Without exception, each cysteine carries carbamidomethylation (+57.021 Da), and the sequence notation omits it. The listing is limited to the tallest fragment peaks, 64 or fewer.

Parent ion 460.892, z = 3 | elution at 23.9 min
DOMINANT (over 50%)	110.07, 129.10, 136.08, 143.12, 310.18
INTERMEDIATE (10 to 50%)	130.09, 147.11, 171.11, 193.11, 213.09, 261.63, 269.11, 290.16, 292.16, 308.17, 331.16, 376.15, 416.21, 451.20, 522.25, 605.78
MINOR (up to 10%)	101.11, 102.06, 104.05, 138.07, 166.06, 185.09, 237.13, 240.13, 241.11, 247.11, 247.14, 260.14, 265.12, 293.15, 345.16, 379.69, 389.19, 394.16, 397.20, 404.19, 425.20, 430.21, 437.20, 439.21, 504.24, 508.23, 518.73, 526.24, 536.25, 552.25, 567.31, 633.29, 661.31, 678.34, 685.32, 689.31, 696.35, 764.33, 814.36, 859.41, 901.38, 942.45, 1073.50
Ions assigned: [(147.11, "y1+"), (310.18, "y2+"), (425.20, "y3+"), (522.25, "y4+"), (261.63, "y4++"), (685.32, "y5+"), (814.36, "y6+"), (942.45, "y7+"), (1073.50, "y8+"), (605.78, "y9++"), (404.19, "y9+++"), (171.11, "b2+"), (308.17, "b3+"), (439.21, "b4+"), (567.31, "b5+"), (696.35, "b6+"), (859.41, "b7+"), (430.21, "b7++"), (536.25, "b9++"), (129.10, "y1-H2O+"), (130.09, "y1-NH3+"), (292.16, "y2-H2O+"), (293.15, "y2-NH3+"), (504.24, "y4-H2O+"), (290.16, "b3-H2O+"), (678.34, "b6-H2O+"), (143.12, "a2+"), (185.09, "int(PD-CO)"), (213.09, "int(PD)"), (237.13, "int(VH)"), (241.11, "int(HM-CO)"), (260.14, "int(MK)"), (269.11, "int(HM)"), (376.15, "int(YPD)"), (389.19, "int(MKE)"), (397.20, "int(HMK)"), (526.24, "int(HMKE)"), (552.25, "int(MKEY)"), (101.11, "Imm-K"), (102.06, "Imm-E"), (104.05, "Imm-M"), (110.07, "Imm-H"), (136.08, "Imm-Y")]
Putative IDs:
#1 AVHMKEYPDYK [99%]
Modified residues: none; Molecular formula: C63H93N15O18S; Calculated mass: 1379.6544 Da; Order not shown by the fragments: A1-V2

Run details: Taxonomy: Homo sapiens. The sample: method: strong cation exchange fractionation; extract: strong cation exchange peptide fraction; fraction: SCX fraction X. The proteins underwent trypsin digestion. How were the ions fragmented? By HCD.